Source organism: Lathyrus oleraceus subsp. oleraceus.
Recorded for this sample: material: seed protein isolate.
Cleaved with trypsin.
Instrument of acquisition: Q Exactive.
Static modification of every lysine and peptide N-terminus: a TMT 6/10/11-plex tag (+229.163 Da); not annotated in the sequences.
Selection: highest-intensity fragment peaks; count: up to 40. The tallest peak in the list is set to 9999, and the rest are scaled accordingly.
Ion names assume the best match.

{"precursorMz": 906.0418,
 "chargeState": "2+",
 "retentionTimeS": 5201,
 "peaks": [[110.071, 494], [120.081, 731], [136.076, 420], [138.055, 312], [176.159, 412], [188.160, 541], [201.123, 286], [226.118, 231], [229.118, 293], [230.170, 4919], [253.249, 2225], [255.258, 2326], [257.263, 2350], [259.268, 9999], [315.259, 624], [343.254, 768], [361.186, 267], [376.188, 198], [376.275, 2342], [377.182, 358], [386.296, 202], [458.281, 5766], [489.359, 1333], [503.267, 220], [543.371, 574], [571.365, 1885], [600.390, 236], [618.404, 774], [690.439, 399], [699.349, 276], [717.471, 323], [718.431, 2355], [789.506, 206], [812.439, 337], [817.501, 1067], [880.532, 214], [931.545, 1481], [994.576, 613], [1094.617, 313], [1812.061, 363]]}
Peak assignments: F immonium = 120.08, Y immonium = 136.08, int(DI-CO) = 201.12, int(DI) = 229.12, intact tag = 230.17, a1 = 315.26, b1 = 343.25, int(FVN) = 361.19, int(DIF) = 376.19, y1 = 376.28, int(VNY) = 377.18, b2 = 458.28, y2 = 489.36, a3 = 543.37, b3 = 571.37, y3-H2O = 600.39, y3 = 618.40, a4 = 690.44, y4 = 717.47, b4 = 718.43, a5 = 789.51, b5 = 817.50, y5 = 880.53, b6 = 931.55, y6 = 994.58, b7 = 1094.62
Potential peptides:
1) LDIFVNYVEIK, very high, 99%
Modifications: only the fixed ones | Elemental formula: C81[13C]8H141N15[15N]2O22 | Calculated monoisotopic mass: 1810.0646 Da | Error: +2.4 ppm | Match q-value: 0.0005 | Precursor neutral mass: 1810.069 Da | Specificity: one end was not made by the enzyme | Order not fixed by the main ion series: none